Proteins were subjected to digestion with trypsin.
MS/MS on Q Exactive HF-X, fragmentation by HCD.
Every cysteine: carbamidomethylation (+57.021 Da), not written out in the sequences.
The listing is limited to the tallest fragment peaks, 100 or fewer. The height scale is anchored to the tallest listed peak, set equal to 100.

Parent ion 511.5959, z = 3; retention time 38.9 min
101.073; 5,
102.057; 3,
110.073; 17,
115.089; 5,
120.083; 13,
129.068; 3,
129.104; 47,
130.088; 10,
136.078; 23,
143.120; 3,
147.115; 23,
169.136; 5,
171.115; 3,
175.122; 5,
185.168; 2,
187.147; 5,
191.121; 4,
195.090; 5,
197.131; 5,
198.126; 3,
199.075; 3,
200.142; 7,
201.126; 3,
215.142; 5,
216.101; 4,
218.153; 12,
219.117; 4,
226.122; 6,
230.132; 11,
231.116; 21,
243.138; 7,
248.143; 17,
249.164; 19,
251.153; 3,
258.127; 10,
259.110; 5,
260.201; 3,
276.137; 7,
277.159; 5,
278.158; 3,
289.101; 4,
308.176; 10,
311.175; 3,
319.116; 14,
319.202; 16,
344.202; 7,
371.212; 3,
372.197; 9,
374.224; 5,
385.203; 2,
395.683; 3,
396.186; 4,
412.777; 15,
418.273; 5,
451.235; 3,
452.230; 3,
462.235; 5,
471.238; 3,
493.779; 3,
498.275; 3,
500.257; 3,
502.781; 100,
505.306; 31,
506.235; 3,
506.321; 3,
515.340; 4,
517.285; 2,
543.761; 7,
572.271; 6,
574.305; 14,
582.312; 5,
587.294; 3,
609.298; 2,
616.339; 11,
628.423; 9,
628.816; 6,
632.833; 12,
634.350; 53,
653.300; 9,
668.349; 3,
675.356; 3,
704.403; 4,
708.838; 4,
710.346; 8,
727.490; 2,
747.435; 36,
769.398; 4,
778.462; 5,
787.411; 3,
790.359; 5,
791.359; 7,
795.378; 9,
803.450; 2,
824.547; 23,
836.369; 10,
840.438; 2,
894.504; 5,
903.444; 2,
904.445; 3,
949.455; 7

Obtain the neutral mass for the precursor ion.
1531.766 Da [(m/z − 1.00728) × 3].

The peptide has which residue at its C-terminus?
Lysine, i.e. K.

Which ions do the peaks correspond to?
101.073 [immonium Q], 110.073 [immonium H], 129.104 [y1-H2O], 130.088 [y1-NH3], 136.078 [immonium Y], 147.115 [y1], 249.164 [a2], 277.159 [b2], 278.158 [y2], 543.761 [y9²⁺], 572.271 [y10²⁺], 628.816 [y11²⁺], 710.346 [y12²⁺], 836.369 [y7], 894.504 [b8-H2O], 949.455 [y8]

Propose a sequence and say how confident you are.
1) IYLGHLSQDNNMK | 99%
Likely also present: QFIESVTAK [z=2] - 218.153 [y2], 276.137 [b2], 319.202 [y3], 418.273 [y4], 505.306 [y5], 634.350 [y6], 747.435 [y7]